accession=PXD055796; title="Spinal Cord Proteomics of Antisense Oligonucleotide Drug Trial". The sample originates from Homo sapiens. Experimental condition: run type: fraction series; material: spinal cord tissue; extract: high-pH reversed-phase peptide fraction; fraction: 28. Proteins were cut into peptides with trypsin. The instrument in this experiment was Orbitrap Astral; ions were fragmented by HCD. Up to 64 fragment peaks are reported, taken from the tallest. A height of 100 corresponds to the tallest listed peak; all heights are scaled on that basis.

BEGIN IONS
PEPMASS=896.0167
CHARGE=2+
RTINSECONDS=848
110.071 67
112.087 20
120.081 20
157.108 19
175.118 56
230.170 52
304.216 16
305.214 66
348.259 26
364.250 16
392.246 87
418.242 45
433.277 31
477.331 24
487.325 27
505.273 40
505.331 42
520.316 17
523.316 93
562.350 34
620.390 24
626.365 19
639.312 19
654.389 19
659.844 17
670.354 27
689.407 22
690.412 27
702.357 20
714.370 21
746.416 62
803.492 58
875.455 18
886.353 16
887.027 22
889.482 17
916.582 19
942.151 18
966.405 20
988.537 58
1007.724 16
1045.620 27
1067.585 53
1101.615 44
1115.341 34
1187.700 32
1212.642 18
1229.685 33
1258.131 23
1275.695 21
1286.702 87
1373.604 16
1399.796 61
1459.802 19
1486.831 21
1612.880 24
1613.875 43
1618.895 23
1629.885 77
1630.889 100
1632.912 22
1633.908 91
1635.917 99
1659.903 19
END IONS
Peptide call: [TMTpro]-SLGQILEAAVSVGSR
How sure: 99%
Molecular formula: C71[13C]7H136N20[15N]2O25; Theoretical neutral mass: 1790.0223 Da; Error: -1.9 ppm; Share of listed intensity explained: 44%; Backbone bonds with an ion: 11 of 14; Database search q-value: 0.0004; Source protein: Maestro heat-like repeat-containing protein family member 1 (MROH1, Q8NDA8); Taxon: Homo sapiens
Identified fragments: imm. R-NH3 (112.09) | y_1-H2O (157.11) | y_1 (175.12) | tag ion (305.21) | a_1 (364.25) | b_1 (392.25) | y_4 (418.24) | a_2 (477.33) | b_2-H2O (487.33) | y_5 (505.27) | b_2 (505.33) | b_3 (562.35) | b_4 (690.41) | y_8 (746.42) | b_5 (803.49) | y_9 (875.46) | b_6 (916.58) | y_10 (988.54) | b_7 (1045.62) | y_11 (1101.62) | b_9 (1187.70) | y_12-NH3 (1212.64) | y_12 (1229.69) | y_13 (1286.70) | y_14 (1399.80)